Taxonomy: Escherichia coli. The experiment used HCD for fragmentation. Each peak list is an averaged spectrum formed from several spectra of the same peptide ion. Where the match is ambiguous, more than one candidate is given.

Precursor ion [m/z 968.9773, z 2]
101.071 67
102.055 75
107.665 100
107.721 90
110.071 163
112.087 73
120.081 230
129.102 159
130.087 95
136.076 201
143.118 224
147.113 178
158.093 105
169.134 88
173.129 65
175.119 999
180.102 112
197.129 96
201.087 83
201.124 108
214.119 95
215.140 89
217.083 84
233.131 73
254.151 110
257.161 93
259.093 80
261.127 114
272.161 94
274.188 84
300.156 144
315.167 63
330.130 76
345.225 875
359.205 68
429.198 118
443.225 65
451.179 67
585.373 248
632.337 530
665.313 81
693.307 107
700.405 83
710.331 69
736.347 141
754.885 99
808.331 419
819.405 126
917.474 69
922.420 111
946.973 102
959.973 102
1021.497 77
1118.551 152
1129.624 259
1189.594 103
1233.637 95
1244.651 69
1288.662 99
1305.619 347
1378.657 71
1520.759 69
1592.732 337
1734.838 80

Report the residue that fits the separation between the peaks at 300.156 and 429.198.
Observed 129.042, residue mass 129.043, matched to glutamate (E).

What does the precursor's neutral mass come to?
The expression (m/z − 1.00728) × 2 evaluates to 1935.940 Da.

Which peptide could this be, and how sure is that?
VAEEIEDIVGIDATDAVR with a sodium ion in place of a proton (+21.982 Da); the site is not settled
Estimated probability: 0.99

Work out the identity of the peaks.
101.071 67 ?
102.055 75 imm. E
107.665 100 ?
107.721 90 ?
110.071 163 ?
112.087 73 imm. R-NH3
120.081 230 ?
129.102 159 ?
130.087 95 ?
136.076 201 ?
143.118 224 a2
147.113 178 ?
158.093 105 y1-NH3
169.134 88 ?
173.129 65 ?
175.119 999 y1
180.102 112 ?
197.129 96 ?
201.087 83 internal AE
201.124 108 ?
214.119 95 ?
215.140 89 ?
217.083 84 internal TD
233.131 73 ?
254.151 110 ?
257.161 93 y2-NH3
259.093 80 internal EE
261.127 114 ?
272.161 94 a3
274.188 84 y2
300.156 144 b3
315.167 63 ?
330.130 76 internal AEE
345.225 875 y3
359.205 68 ?
429.198 118 b4
443.225 65 y4-NH3
451.179 67 ?
585.373 248 ?
632.337 530 y6
665.313 81 a6
693.307 107 b6
700.405 83 ?
710.331 69 ?
736.347 141 ?
754.885 99 y14++
808.331 419 b7
819.405 126 y15++
917.474 69 y9
922.420 111 ?
946.973 102 ?
959.973 102 parent-H2O++
1021.497 77 ?
1118.551 152 ?
1129.624 259 y11
1189.594 103 ?
1233.637 95 ?
1244.651 69 y12
1288.662 99 ?
1305.619 347 b12
1378.657 71 y13-NH3
1520.759 69 ?
1592.732 337 b15
1734.838 80 ?

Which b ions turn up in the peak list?
b3, b4, b6, b7, b12 and b15.